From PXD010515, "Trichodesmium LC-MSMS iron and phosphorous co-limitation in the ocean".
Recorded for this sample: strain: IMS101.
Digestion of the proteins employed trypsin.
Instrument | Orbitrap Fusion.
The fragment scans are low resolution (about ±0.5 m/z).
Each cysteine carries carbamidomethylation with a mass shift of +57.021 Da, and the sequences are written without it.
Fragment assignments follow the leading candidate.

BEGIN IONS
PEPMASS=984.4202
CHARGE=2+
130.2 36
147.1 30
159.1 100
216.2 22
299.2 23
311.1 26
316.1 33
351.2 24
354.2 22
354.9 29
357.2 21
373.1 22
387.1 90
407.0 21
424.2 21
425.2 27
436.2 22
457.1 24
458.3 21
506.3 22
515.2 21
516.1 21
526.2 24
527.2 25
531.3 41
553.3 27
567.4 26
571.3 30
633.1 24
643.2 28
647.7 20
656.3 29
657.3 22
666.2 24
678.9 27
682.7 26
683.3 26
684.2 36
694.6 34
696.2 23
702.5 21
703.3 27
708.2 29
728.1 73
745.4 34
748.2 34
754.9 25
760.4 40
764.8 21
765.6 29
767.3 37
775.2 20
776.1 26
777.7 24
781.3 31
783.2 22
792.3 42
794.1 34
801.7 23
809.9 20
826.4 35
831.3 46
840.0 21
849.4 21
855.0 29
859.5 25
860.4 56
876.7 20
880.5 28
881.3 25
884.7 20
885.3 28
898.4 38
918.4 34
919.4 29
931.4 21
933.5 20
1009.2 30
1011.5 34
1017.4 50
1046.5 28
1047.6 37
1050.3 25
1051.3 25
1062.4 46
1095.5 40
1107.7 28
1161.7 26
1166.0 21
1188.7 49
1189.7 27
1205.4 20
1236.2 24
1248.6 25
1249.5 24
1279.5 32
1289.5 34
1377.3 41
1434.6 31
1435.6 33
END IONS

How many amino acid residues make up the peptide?
16 residues in total.

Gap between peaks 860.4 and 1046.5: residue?
The gap equals 186.1 and corresponds to tryptophan (W), which has a residue mass of 186.1.

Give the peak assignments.
y1 147.1, immonium W 159.1, y3 373.1, b3-H2O 387.1, a4 506.3, b4-H2O 516.1, y6 745.4, y7 860.4, y8 1046.5, b10-H2O 1205.4, y10 1248.6, y10 iso1 1249.5, y11 1377.3, y12 1434.6, y12 iso1 1435.6

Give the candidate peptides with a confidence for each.
MSWEGESDWDENEIIK (prob. 0.99)

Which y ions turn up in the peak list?
y1, y3, y6, y7, y8, y10, y11 and y12.